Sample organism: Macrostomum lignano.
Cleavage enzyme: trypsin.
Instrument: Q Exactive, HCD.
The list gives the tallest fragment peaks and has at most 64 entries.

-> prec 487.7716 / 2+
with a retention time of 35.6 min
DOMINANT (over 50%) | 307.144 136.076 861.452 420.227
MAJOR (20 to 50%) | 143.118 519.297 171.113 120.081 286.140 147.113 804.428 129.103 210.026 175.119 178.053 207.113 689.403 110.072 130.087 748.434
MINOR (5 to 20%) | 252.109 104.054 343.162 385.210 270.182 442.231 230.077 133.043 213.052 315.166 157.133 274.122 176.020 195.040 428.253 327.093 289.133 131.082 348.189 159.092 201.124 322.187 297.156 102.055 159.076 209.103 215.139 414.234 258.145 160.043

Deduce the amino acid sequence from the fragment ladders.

Precursor neutral mass is 973.529 Da (m/z 487.7716, charge state 2+).

Series: y; read from: C-terminus; start: water plus a proton (19.018):
y1 147.113: +128.095 = K
y2 307.144: +160.031 = C(+57.02)
y3 420.227: +113.083 = L/I
y4 519.297: +99.070 = V
y6 689.403: +170.106 = possibly A + V, or G + L/I
y7 804.428: +115.025 = D
y8 861.452: +57.024 = G
From the last y ion to the whole peptide (MH+): 113.08 = L/I

b series, reading in from the N-terminus, initial value a proton (1.007):
b2 171.113: +170.106 = possibly A + V, or G + L/I
b3 286.140: +115.027 = D
b4 343.162: +57.022 = G

Given the precursor mass, the b ion at 343.162 and the y ion at 519.297 break bonds that are 113.08 apart: L/I

Result: LGDGLVLC[+57.0215]K, 973.527 Da (calculated). The steps do not tell L from I, so the letters chosen there are not shown by the ladders.

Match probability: 99%
Ions assigned: 129.103 y1-H2O, 130.087 y1-NH3, 133.043 immonium C(cam), 143.118 a2, 147.113 y1, 171.113 b2, 230.077 GDG internal, 258.145 a3, 270.182 GLV internal, 274.122 LC[+57.0215] internal, 286.140 b3, 289.133 y2-H2O, 307.144 y2, 315.166 a4, 343.162 b4, 385.210 DGLV internal, 420.227 y3, 519.297 y4, 689.403 y6, 804.428 y7, 861.452 y8